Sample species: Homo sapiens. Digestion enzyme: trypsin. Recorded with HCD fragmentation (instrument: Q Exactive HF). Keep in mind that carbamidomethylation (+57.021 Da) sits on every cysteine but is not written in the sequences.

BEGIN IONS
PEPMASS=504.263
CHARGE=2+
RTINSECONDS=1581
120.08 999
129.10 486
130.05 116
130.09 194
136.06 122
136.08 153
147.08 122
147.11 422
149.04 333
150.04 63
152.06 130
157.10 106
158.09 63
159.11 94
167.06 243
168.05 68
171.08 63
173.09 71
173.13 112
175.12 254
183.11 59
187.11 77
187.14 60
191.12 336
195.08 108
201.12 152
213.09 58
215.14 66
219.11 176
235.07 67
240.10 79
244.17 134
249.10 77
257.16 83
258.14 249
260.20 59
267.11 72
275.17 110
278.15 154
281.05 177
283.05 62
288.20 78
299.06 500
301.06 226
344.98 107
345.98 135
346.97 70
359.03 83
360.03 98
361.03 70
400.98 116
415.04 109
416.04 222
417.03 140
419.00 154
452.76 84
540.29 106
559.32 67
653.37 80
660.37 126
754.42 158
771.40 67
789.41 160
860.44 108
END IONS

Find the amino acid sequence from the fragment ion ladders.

The neutral mass calculated from the precursor m/z 504.263 and charge 2+ is 1006.511 Da.

The y series is read from the C-terminus and starts from water plus a proton (19.018):
y1 147.11: +128.09 = K
y2 275.17: +128.06 = Q
y? 559.32: +284.15 = tentatively Q + R, order unknown
y? 660.37: +101.05 = T
y? 789.41: +129.04 = E
y? 860.44: +71.03 = A
The whole peptide (MH+) lies 147.08 above the last y ion, matching F

So far the sequence reads FAET<gap 284.15>QK, with masses in place of the unread parts.

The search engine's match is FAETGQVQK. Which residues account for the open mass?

GQV accounts for the 284.15 gap (calc. 284.148).
Total: 1006.508 Da calculated, 1006.511 Da from the precursor.

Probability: 0.99
Peaks accounted for: 147.11 y1 | 275.17 y2 | 559.32 y5 | 660.37 y6 | 789.41 y7 | 860.44 y8 | 219.11 b2 | 129.10 y1-H2O | 130.09 y1-NH3 | 257.16 y2-H2O | 258.14 y2-NH3 | 771.40 y7-H2O | 191.12 a2 | 120.08 Imm-F